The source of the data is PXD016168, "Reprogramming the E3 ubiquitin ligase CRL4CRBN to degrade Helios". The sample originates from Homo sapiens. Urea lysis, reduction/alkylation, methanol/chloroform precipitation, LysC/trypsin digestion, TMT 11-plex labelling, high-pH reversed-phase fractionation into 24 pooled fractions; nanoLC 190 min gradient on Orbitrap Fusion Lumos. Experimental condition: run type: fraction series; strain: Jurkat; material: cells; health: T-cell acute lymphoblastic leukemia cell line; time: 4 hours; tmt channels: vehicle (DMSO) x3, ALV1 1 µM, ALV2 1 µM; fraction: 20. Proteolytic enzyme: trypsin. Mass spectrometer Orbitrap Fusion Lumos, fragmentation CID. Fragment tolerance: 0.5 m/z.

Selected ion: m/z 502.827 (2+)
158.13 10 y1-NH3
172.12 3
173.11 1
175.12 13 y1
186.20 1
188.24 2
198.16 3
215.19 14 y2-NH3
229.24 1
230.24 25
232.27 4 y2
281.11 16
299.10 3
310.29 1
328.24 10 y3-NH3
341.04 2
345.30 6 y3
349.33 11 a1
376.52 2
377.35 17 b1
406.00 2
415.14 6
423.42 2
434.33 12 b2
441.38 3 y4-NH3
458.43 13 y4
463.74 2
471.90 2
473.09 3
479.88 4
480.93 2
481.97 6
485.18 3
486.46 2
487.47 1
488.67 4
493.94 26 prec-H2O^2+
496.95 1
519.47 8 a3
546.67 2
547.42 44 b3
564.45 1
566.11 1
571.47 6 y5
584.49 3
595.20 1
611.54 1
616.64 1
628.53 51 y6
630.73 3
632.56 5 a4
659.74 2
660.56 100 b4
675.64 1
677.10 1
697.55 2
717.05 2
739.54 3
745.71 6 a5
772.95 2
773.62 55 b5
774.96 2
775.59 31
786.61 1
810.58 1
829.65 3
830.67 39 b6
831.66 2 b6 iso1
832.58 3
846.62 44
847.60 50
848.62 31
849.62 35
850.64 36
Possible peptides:
1. (+229.16)-FGILIGR (confidence 99%)
PTMs: a TMT 6/10/11-plex tag on the N-terminus
Chemical formula: C45[13C]4H82N11[15N]O10
Backbone bonds with an ion: 6 of 6
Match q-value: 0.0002
Species: Homo sapiens
Observed mass: 1003.639 Da